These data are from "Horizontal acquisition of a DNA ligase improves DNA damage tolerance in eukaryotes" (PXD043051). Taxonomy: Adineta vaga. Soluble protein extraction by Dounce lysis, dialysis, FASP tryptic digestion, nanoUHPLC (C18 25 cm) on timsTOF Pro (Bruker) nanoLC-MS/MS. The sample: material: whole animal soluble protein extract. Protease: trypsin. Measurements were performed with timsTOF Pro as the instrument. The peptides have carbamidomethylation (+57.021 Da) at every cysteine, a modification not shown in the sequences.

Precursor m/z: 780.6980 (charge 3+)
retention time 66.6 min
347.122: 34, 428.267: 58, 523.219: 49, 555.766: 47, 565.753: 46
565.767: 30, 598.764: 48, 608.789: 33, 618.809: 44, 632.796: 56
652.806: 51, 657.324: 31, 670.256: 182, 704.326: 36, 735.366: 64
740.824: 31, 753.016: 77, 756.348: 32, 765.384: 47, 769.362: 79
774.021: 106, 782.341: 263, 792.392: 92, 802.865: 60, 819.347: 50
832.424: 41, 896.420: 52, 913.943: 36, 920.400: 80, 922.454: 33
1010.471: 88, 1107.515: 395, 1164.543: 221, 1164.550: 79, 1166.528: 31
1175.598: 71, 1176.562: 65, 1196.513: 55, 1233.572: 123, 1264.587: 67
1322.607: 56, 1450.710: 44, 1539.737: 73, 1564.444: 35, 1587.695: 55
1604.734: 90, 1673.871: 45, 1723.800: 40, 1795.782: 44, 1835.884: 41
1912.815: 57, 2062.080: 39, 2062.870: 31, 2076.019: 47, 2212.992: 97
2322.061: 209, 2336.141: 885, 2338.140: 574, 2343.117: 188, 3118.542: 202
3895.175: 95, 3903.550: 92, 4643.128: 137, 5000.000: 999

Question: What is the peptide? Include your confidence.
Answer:
  KIWCFGPEGTGPNLLM(ox)DCTK (confidence 99%)

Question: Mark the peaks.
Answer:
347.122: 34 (n/a), 428.267: 58 (b3+), 523.219: 49 (y4+), 555.766: 47 (n/a), 565.753: 46 (n/a)
565.767: 30 (n/a), 598.764: 48 (n/a), 608.789: 33 (n/a), 618.809: 44 (n/a), 632.796: 56 (n/a)
652.806: 51 (y12-H2O++), 657.324: 31 (n/a), 670.256: 182 (y5+), 704.326: 36 (n/a), 735.366: 64 (b5+)
740.824: 31 (n/a), 753.016: 77 (n/a), 756.348: 32 (n/a), 765.384: 47 (n/a), 769.362: 79 (n/a)
774.021: 106 (n/a), 782.341: 263 (n/a), 792.392: 92 (b6+), 802.865: 60 (n/a), 819.347: 50 (n/a)
832.424: 41 (y7-CH4SO+), 896.420: 52 (y7+), 913.943: 36 (n/a), 920.400: 80 (n/a), 922.454: 33 (n/a)
1010.471: 88 (y8+), 1107.515: 395 (y9+), 1164.543: 221 (y10+), 1164.550: 79 (n/a), 1166.528: 31 (n/a)
1175.598: 71 (n/a), 1176.562: 65 (b10+), 1196.513: 55 (n/a), 1233.572: 123 (b11+), 1264.587: 67 (n/a)
1322.607: 56 (y12+), 1450.710: 44 (n/a), 1539.737: 73 (b14-H2O+), 1564.444: 35 (n/a), 1587.695: 55 (y15-H2O+)
1604.734: 90 (n/a), 1673.871: 45 (n/a), 1723.800: 40 (n/a), 1795.782: 44 (n/a), 1835.884: 41 (n/a)
1912.815: 57 (y17+), 2062.080: 39 (n/a), 2062.870: 31 (n/a), 2076.019: 47 (n/a), 2212.992: 97 (n/a)
2322.061: 209 (n/a), 2336.141: 885 (n/a), 2338.140: 574 (n/a), 2343.117: 188 (n/a), 3118.542: 202 (n/a)
3895.175: 95 (n/a), 3903.550: 92 (n/a), 4643.128: 137 (n/a), 5000.000: 999 (n/a)

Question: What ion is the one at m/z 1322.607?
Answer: The identity of the m/z 1322.607 peak is y12+: the last 12 residues (GTGPNLLMDCTK), charge 1+.

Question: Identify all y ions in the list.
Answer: y4, y5, y7, y8, y9, y10, y12 and y17.